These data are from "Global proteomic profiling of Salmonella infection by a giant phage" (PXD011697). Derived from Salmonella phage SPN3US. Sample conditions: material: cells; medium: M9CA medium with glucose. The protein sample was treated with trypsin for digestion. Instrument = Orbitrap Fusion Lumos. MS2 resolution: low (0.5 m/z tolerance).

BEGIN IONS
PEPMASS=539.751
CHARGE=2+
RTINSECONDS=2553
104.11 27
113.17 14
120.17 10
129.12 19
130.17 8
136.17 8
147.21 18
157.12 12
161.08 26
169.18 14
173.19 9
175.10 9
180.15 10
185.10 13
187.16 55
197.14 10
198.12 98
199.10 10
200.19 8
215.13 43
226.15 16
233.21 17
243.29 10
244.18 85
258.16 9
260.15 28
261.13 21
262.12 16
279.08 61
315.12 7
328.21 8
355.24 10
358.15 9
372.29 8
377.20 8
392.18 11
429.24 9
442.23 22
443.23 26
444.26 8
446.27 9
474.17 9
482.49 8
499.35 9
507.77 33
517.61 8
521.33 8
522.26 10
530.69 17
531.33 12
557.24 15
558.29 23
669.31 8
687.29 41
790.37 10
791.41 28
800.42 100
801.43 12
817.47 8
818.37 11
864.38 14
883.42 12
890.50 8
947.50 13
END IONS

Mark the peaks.
800.42 y7; 244.18 y2; 279.08 b2; 687.29 y6; 443.23 y4; 558.29 y5; 129.12 y1-H2O; 147.21 y1; 530.69 prec-H2O++; 226.15 y2-H2O; 947.50 y8; 801.43 y7 isotope; 392.18 b3; 818.37 b7-NH3; 355.24 y3-NH3; 444.26 y4 isotope; 669.31 y6-H2O; 521.33 b4; 817.47 b7-H2O; 372.29 y3

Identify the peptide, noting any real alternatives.
MM(+15.99)LEDAQPK (prob. 98%)

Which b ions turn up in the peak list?
b2, b3 and b4.

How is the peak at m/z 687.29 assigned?
m/z 687.29 is labelled y6, which refers to the last 6 residues (EDAQPK), charge 1+.

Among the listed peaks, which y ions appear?
y1, y2, y3, y4, y5, y6, y7 and y8.

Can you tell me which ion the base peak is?
m/z 800.42 represents y7, namely the last 7 residues (LEDAQPK), charge 1+.